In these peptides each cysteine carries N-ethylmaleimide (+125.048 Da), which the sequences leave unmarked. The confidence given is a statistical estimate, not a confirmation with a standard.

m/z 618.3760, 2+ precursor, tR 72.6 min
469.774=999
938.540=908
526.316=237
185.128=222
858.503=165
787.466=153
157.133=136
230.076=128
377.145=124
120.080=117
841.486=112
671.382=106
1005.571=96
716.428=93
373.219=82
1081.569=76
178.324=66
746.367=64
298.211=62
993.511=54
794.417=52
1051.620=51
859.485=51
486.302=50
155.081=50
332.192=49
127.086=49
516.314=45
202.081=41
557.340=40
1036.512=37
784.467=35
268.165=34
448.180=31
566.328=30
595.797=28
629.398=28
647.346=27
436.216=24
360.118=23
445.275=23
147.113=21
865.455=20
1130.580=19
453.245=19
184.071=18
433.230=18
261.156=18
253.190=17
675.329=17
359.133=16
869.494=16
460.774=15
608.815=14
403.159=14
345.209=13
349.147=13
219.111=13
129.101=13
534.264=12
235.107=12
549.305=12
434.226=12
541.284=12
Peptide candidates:
- AIIPGLNALPTR: almost certain
Chemical formula: C56H98N16O15 | Theoretical neutral mass: 1234.7398 Da | Protein match: BY PROTMAP: gi|472585495|gb|EMS23049.1| regulator of chromosome condensation [Rhodosporidium toruloides NP11] gi|647399391|emb|CDR44129.1| RHTO0S09e00232g1_1 [Rhodosporidium toruloides] (FGENESH: predicted gene_11.330, A0A0K3CM03) | Residues: 118-129
Assigned peaks:
ion	m/z
internal PG-CO	127.09
internal PG	155.08
a2	157.13
b2	185.13
internal IPG	268.17
b3	298.21
y3	373.22
internal PGLNA	453.25
y9^2	469.77
y4	486.30
y10^2	526.32
y5	557.34
internal PGLNAL	566.33
y6	671.38
y7	784.47
y8	841.49
y9	938.54
y10	1051.62
Likely interfering peptide: NDFAASLAIANK [z=2] - y1 147.11, b2 230.08, y2 261.16, y3 332.19, b3 377.15, y4 445.28, b4 448.18, y5 516.31, y6 629.40, y7 716.43, y8 787.47, y9 858.50, y10 1005.57

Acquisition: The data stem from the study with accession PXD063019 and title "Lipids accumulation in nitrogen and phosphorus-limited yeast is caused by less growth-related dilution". Species listed for the study: Yarrowia lipolytica and Rhodotorula toruloides. Sample details: strain: IFO0880; material: cells; method: label-free data-dependent acquisition, Orbitrap Fusion Lumos. Proteins were proteolysed with trypsin. Fragmentation was carried out by HCD.